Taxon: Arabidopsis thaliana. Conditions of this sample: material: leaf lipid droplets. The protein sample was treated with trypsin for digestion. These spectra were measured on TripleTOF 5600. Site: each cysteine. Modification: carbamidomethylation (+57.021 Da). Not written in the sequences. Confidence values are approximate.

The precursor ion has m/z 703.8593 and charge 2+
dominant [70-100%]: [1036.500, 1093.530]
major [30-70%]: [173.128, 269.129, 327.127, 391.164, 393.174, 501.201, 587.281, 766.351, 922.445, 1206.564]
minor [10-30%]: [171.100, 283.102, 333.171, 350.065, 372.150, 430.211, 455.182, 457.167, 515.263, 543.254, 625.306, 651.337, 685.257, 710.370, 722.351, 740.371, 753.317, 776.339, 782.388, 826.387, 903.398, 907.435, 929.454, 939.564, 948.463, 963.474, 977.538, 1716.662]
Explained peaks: 173.128 is a(2), 651.337 is y(5), 766.351 is y(6), 922.445 is y(8), 1036.500 is y(9), 1093.530 is y(10)
Best candidate: SLLGNGVDDEIFK
Conf.: fairly high, 90%
Could also be: n/a
Modified residues: none
Molecular formula: C62H99N15O22
Matched intensity: 28%
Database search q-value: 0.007
Order not shown by the fragments: S1-L3, G6-V7, D9-K13